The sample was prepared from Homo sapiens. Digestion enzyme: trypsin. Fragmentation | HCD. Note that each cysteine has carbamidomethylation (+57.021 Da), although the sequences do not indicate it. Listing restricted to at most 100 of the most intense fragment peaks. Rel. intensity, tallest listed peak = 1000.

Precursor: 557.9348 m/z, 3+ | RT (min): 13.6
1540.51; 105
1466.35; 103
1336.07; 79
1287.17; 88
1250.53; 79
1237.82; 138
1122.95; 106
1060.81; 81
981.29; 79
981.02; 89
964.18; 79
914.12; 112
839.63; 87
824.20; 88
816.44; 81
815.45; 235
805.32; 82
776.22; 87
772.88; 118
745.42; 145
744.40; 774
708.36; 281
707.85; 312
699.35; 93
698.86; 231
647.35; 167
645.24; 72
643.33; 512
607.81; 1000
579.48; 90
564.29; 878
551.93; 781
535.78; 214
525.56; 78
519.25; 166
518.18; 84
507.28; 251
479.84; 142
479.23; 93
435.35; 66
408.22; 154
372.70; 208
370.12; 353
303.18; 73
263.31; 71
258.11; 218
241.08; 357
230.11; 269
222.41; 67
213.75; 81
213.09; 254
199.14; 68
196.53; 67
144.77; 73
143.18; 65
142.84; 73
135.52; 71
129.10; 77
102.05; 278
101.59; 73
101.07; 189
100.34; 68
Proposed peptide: QEEASGGPTAPKAESGR
Confidence in the match: 99%
Mods: none
Elemental formula: C67H110N22O28
Precursor mass error: -2.0 ppm
Protein: Vasodilator-stimulated phosphoprotein (VASP, P50552)
Position in protein: 241-257
Protein's organism: Homo sapiens
Observed mass: 1670.783 Da
Residues the ladder does not order: Q1-E2, P8-T9, A13-R17
Fragment matches: a1 (101.07), Imm-E (102.05), a2 (230.11), b2-NH3 (241.08), b2 (258.11), b3-NH3 (370.12), y7++ (372.70), y8++ (408.22), y10++ (507.28), y5 (519.25), y11++ (535.78), parent-H2O+++ (551.93), y12++ (564.29), y13++ (607.81), y14++ (643.33), y6 (647.35), y15++ (707.85), y7 (744.40), y8 (815.45)